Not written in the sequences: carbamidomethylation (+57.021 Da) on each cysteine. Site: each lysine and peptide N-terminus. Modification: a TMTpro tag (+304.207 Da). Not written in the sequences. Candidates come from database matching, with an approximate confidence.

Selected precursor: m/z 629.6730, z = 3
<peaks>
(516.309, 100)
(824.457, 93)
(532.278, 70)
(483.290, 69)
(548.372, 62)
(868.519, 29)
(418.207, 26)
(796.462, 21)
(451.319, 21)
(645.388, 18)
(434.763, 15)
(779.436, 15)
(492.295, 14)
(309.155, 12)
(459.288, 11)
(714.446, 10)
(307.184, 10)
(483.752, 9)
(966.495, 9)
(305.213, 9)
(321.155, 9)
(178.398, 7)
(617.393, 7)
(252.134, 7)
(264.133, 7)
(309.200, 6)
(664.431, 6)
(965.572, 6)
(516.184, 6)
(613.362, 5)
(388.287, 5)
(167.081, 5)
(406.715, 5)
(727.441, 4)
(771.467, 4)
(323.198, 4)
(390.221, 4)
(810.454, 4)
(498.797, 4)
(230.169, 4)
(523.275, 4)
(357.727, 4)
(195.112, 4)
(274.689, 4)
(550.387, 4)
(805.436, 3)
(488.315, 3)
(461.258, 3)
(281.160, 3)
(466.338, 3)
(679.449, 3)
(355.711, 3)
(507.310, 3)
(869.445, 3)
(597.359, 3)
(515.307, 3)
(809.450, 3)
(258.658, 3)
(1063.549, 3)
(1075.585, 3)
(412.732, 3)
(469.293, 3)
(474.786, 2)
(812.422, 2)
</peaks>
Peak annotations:
195.112: int PP
252.134: int GPP
274.689: y2^2
305.213: cleaved tag
309.155: int PPN
309.200: y3-98^2
357.727: y4-98^2
406.715: y4^2
434.763: y6-98^2
451.319: y1
459.288: b2
483.290: y7-98^2
483.752: y6^2
488.315: a3
516.184: int PPGPS[Phospho]
516.309: b3
523.275: y7-18^2
532.278: y7^2
548.372: y2
613.362: b4
617.393: y3-98
714.446: y4-98
771.467: y5-98
796.462: a6
812.422: y4
824.457: b6
868.519: y6-98
869.445: y5
965.572: y7-98
966.495: y6
1063.549: y7
1075.585: b9
Candidates:
1. PGGPPNPPGPS[Phospho]PK (0.99)
Explained intensity: 77% | Bonds covered: 9 of 12 | Measured neutral mass: 1885.997 Da | Order not fixed by the main ion series: P1-G2, P5-N6, P10-S11

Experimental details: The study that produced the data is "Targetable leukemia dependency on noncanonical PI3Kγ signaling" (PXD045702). Source organism: Homo sapiens. Sample details: extract: phosphopeptide enrichment (Fe-NTA). Enzymatic digestion was performed using trypsin. Run on Orbitrap Fusion Lumos, fragmented with HCD.